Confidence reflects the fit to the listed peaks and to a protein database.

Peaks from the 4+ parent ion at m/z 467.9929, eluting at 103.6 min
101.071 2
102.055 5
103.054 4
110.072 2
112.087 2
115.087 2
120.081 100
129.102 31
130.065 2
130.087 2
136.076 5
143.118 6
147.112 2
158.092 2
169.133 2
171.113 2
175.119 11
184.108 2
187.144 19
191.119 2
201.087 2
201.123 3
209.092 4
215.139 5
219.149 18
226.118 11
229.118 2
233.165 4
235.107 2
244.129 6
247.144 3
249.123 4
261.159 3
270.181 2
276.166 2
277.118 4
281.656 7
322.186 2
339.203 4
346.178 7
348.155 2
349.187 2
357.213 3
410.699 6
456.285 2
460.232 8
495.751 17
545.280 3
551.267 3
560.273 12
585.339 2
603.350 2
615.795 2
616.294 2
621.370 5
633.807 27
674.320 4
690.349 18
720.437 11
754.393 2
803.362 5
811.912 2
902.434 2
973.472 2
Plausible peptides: {"FVDKLFEAVEEGRSSR": "secure, 99%"}
Mods: none | Source protein: U4/U6 small nuclear ribonucleoprotein Prp3 (PRPF3, O43395) | Residues the ladder does not order: F1-V2, G12-R13
Matched peaks: imm F = 120.08 | y11++ = 633.81 | y12++ = 690.35 | a2 = 219.15 | y9++ = 495.75 | y10++ = 560.27 | y1 = 175.12 | y8++ = 460.23 | y5++ = 281.66 | y6++ = 346.18 | internal DK = 244.13 | internal AV-CO = 143.12 | y7++ = 410.70 | imm E = 102.06 | y7-NH3 = 803.36 | y6-NH3 = 674.32 | internal FE = 277.12 | internal LF-CO = 233.17 | internal FE-CO = 249.12 | y5-NH3 = 545.28 | y10-H2O++ = 551.27 | internal LF = 261.16 | internal DKL = 357.21 | internal VE-CO = 201.12 | b2 = 247.14 | internal AV = 171.11 | internal VDKL = 456.29 | imm R-NH3 = 112.09 | y3 = 349.19 | internal FEA = 348.16 | y9-NH3 = 973.47 | y13++ = 754.39 | b5 = 603.35 | y1-NH3 = 158.09 | y14++ = 811.91 | internal EA = 201.09 | b5-H2O = 585.34 | y8-NH3 = 902.43 | internal VE = 229.12

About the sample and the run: Species: Homo sapiens. Recorded for this sample: material: peripheral blood mononuclear cells; treatment: inflammatory stimulation; extract: nuclear proteins; method: Q Exactive LC-MS/MS. The protease here was trypsin. The fragmentation method was HCD.